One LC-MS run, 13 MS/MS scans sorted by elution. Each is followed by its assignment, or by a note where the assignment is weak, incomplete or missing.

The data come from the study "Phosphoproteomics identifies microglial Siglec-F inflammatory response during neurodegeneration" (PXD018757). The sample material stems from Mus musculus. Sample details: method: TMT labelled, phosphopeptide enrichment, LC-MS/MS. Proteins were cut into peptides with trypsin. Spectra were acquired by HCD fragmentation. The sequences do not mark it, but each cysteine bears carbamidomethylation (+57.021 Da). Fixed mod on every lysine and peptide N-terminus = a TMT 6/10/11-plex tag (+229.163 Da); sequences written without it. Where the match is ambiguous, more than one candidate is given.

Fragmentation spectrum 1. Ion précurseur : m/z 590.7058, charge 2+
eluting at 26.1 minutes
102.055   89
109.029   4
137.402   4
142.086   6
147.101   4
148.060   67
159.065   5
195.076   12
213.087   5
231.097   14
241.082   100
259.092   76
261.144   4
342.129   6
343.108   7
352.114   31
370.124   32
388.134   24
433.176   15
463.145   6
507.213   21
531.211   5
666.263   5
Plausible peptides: no peptide assigned

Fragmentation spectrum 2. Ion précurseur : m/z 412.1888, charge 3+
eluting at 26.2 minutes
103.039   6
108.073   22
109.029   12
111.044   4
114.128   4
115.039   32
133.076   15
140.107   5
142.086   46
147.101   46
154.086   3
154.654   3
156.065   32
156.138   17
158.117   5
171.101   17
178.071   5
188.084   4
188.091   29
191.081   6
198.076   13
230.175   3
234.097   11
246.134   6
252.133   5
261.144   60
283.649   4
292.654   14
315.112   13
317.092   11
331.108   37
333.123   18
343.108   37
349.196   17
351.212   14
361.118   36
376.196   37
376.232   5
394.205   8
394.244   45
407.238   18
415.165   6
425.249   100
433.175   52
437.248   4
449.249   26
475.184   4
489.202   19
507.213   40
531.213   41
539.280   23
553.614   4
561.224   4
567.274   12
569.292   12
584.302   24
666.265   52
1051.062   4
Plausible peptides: no peptide assigned

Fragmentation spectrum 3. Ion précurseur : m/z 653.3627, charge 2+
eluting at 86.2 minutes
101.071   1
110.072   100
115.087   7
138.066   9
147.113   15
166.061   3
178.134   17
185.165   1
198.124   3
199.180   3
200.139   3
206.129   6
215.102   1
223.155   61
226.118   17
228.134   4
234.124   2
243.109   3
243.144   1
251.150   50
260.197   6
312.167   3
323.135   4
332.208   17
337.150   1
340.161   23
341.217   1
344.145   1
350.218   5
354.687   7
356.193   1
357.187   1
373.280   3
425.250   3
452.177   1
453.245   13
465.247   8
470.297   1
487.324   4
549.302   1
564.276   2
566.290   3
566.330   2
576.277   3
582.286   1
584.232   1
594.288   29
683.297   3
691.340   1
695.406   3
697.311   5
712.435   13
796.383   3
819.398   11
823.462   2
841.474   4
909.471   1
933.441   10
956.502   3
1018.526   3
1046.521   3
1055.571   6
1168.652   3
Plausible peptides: unassigned

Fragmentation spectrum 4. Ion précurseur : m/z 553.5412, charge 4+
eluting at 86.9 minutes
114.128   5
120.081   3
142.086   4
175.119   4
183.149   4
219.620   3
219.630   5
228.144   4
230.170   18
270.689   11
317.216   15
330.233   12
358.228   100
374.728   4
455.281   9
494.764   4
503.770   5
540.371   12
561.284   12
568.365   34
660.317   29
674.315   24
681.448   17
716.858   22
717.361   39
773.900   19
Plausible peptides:
1. QPLLLS[+79.9663]EDEEDTKR, probability 99%
Marked peaks: 175.119 is y1, 230.170 is whole tag, 317.216 is y3++, 330.233 is a1, 358.228 is b1, 374.728 is y4++, 455.281 is b2, 494.764 is y6-H2O++, 503.770 is y6++, 540.371 is a3, 561.284 is y7++, 568.365 is b3, 660.317 is y9-H3PO4++, 681.448 is b4, 716.858 is y10-H3PO4++, 717.361 is y10-H3PO4++ M+1

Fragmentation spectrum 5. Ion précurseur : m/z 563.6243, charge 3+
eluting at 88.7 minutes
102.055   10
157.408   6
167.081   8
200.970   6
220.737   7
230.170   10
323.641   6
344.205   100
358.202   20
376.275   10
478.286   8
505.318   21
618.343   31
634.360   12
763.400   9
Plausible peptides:
1. FTAS[+79.9663]PLEEEK, probability 98%
Marked peaks: 102.055 is imm E, 230.170 is whole tag, 376.275 is y1, 478.286 is b2, 505.318 is y2, 618.343 is b4-H3PO4, 634.360 is y3, 763.400 is y4

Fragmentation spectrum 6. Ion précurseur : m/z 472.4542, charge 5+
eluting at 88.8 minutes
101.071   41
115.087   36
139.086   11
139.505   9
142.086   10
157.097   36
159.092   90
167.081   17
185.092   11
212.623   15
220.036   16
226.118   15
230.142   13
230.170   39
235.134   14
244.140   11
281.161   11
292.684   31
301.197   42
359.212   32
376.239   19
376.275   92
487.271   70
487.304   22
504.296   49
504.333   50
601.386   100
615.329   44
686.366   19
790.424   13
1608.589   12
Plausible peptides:
1. EQQAWVIS[+79.9663]PPQPSPQK, probability 55%
2. EQQAWVISPPQPS[+79.9663]PQK, probability 35%
These differ only in where the modification sits.
Marked peaks, taking the likeliest candidate: 101.071 is imm Q, 157.097 is int PS-CO, 159.092 is imm W, 167.081 is int PS-H2O, 185.092 is int PS, 226.118 is int PQ, 230.170 is whole tag, 292.684 is y3-NH3++, 301.197 is y3++, 359.212 is b1, 376.275 is y1, 487.271 is b2, 487.304 is y2-NH3, 504.333 is y2, 601.386 is y3, 615.329 is b3, 686.366 is b4

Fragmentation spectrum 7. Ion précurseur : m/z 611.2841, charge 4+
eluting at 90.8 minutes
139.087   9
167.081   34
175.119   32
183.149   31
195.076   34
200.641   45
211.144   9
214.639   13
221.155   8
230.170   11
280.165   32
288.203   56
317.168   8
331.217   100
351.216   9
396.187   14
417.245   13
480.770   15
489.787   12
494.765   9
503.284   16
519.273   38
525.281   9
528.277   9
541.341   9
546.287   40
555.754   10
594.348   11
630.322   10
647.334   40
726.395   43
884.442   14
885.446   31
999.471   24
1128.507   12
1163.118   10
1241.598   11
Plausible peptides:
1. TPPSNLS[+79.9663]PIEDAS[+79.9663]PTEELR, probability 98%
Marked peaks: 175.119 is y1, 183.149 is int PI-CO, 211.144 is int PI, 230.170 is whole tag, 288.203 is y2, 331.217 is b1, 396.187 is int PPSN, 417.245 is y3, 528.277 is y4-H2O, 546.287 is y4, 594.348 is b4-H2O, 647.334 is y5, 726.395 is b5, 884.442 is y8-H3PO4, 999.471 is y9-H3PO4, 1128.507 is y10-H3PO4, 1241.598 is y11-H3PO4

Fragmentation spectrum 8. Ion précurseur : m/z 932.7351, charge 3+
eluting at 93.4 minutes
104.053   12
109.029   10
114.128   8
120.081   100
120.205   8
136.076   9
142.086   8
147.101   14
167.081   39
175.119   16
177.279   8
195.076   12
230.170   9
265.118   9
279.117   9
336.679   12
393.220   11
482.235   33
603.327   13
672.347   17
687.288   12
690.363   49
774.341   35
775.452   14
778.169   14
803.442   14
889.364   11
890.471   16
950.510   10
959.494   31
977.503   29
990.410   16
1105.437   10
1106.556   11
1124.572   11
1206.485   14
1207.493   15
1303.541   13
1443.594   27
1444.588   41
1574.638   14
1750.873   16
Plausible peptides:
1. QTGSSLSSFMAS[+79.9663]PTDTDYEYGSR, probability 99%
Marked peaks: 104.053 is imm M, 120.081 is imm F, 136.076 is imm Y, 175.119 is y1, 230.170 is whole tag, 279.117 is int FM, 482.235 is y4, 603.327 is b4, 672.347 is b5-H2O, 690.363 is b5, 774.341 is y6, 775.452 is a6, 803.442 is b6, 889.364 is y7, 890.471 is b7, 959.494 is b8-H2O, 977.503 is b8, 990.410 is y8, 1105.437 is y9, 1106.556 is b9-H2O, 1124.572 is b9, 1206.485 is y10, 1207.493 is y10 M+1, 1303.541 is y11, 1443.594 is y13-H3PO4, 1444.588 is y13-H3PO4 M+1, 1574.638 is y14-H3PO4

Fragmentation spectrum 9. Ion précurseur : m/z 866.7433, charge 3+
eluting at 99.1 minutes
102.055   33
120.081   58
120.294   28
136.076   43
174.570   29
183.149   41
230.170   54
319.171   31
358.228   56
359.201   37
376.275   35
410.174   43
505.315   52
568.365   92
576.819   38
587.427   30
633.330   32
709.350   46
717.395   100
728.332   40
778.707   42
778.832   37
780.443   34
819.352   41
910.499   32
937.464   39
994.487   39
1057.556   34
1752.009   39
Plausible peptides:
1. CTAFLDGVSEYEVT[+79.9663]PDEK, probability 60%
2. CTAFLDGVS[+79.9663]EYEVTPDEK, probability 15%
3. CTAFLDGVSEY[+79.9663]EVTPDEK, probability 10%
These differ only in where the modification sits.
Marked peaks, taking the likeliest candidate: 102.055 is imm E, 120.081 is imm F, 136.076 is imm Y, 230.170 is whole tag, 359.201 is y4++, 376.275 is y1, 505.315 is y2, 709.350 is b4, 717.395 is y4, 937.464 is b6, 994.487 is b7

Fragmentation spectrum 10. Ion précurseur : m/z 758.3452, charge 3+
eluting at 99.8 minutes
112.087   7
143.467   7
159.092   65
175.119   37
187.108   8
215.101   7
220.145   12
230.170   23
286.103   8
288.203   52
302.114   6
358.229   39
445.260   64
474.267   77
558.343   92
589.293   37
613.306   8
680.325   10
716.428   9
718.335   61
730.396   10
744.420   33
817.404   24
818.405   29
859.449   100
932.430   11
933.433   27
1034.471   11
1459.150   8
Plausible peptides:
1. QSLWDVS[+79.9663]DTDVEDGEIR, probability 50%
2. QSLWDVSDT[+79.9663]DVEDGEIR, probability 50%
These differ only in where the modification sits.
Marked peaks, taking the likeliest candidate: 112.087 is imm R-NH3, 159.092 is imm W, 175.119 is y1, 187.108 is int DV-CO, 215.101 is int DV, 230.170 is whole tag, 288.203 is y2, 302.114 is int WD, 358.229 is b1, 445.260 is b2, 474.267 is y4, 558.343 is b3, 589.293 is y5, 716.428 is a4, 718.335 is y6, 744.420 is b4, 817.404 is y7, 859.449 is b5, 932.430 is y8

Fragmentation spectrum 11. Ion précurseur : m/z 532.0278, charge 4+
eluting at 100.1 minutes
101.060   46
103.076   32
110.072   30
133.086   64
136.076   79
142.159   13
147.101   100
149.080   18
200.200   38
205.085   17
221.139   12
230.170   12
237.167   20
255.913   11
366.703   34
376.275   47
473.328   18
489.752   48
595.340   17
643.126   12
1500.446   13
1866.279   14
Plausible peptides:
1. HLDHYT[+79.9663]VYNLSPK, probability 55%
2. HLDHYTVYNLS[+79.9663]PK, probability 20%
3. HLDHY[+79.9663]TVYNLSPK, probability 5%
4. another sequence or form, probability 20%
These differ only in where the modification sits.
Marked peaks, taking the likeliest candidate: 110.072 is imm H, 136.076 is imm Y, 230.170 is whole tag, 237.167 is y2++, 366.703 is b4++, 376.275 is y1, 473.328 is y2, 489.752 is b6-H3PO4++, 595.340 is b3

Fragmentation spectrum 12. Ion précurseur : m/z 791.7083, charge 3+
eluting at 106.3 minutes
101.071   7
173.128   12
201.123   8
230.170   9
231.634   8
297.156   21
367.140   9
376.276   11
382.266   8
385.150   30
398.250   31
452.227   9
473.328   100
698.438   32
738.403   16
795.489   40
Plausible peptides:
1. M[+15.9949]S[+79.9663]CQQSQQQFPQPPK, probability 30%
2. M[+15.9949]S[+79.9663]CQQSQQQFQPPPK, probability 25%
3. M[+15.9949]SCQQS[+79.9663]QQQFQPPPK, probability 20%
4. another sequence or form, probability 25%
Marked peaks, taking the likeliest candidate: 101.071 is imm Q, 230.170 is whole tag, 376.276 is y1, 398.250 is y5++, 473.328 is y2, 698.438 is y4, 795.489 is y5

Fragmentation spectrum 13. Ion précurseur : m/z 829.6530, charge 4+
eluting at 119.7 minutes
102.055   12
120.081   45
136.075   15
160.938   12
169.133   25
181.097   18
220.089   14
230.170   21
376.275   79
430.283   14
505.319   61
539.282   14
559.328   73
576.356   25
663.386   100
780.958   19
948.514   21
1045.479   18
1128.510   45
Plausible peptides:
1. SLEPCDNT[+79.9663]PIIDNIT[+79.9663]PVVDGISAEK, probability 90%
Marked peaks: 102.055 is imm E, 230.170 is whole tag, 376.275 is y1, 430.283 is b2, 505.319 is y2, 559.328 is b3, 576.356 is y3, 663.386 is y4, 948.514 is y7, 1045.479 is b7, 1128.510 is b8-H3PO4